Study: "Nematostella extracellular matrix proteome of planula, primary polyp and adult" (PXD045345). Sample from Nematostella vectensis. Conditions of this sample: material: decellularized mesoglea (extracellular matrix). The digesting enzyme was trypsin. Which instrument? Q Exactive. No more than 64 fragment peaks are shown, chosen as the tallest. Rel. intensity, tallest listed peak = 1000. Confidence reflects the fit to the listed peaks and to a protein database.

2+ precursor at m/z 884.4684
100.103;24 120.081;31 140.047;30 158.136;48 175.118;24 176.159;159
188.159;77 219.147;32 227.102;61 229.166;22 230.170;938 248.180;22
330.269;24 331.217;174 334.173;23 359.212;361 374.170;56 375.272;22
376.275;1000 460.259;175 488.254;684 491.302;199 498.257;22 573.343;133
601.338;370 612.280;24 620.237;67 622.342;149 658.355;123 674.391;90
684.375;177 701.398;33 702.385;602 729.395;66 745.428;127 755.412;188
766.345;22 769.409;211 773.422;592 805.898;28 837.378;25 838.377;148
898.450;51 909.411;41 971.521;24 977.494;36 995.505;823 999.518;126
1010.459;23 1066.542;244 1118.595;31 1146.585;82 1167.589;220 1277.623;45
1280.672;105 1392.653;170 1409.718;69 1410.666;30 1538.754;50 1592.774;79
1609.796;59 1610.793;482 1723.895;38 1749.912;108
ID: [TMT6plex]-EELTAPEFMDK[TMT6plex] (99%)
Modified residues: a TMT 6/10/11-plex tag on the N-terminus and a TMT 6/10/11-plex tag on K11
Precursor mass error: +3.2 ppm
Source protein: Ig-like domain-containing protein (NEMVEDRAFT_v1g60863, A7RGL5)
Observed mass: 1766.922 Da
Peak assignments:
100.103;24 [?] 120.081;31 [immonium F] 140.047;30 [?] 158.136;48 [?] 175.118;24 [?] 176.159;159 [?]
188.159;77 [?] 219.147;32 [?] 227.102;61 [int PE] 229.166;22 [?] 230.170;938 [whole tag] 248.180;22 [?]
330.269;24 [?] 331.217;174 [a1] 334.173;23 [?] 359.212;361 [b1] 374.170;56 [int PEF] 375.272;22 [?]
376.275;1000 [y1] 460.259;175 [a2] 488.254;684 [b2] 491.302;199 [y2] 498.257;22 [y6^2] 573.343;133 [a3]
601.338;370 [b3] 612.280;24 [?] 620.237;67 [int PEFMD] 622.342;149 [y3] 658.355;123 [?] 674.391;90 [a4]
684.375;177 [b4-H2O] 701.398;33 [?] 702.385;602 [b4] 729.395;66 [?] 745.428;127 [a5] 755.412;188 [b5-H2O]
766.345;22 [?] 769.409;211 [y4] 773.422;592 [b5] 805.898;28 [?] 837.378;25 [?] 838.377;148 [?]
898.450;51 [y5] 909.411;41 [?] 971.521;24 [a7] 977.494;36 [y6-H2O] 995.505;823 [y6] 999.518;126 [b7]
1010.459;23 [?] 1066.542;244 [y7] 1118.595;31 [a8] 1146.585;82 [b8] 1167.589;220 [y8] 1277.623;45 [b9]
1280.672;105 [y9] 1392.653;170 [b10] 1409.718;69 [y10] 1410.666;30 [?] 1538.754;50 [?] 1592.774;79 [?]
1609.796;59 [?] 1610.793;482 [?] 1723.895;38 [?] 1749.912;108 [?]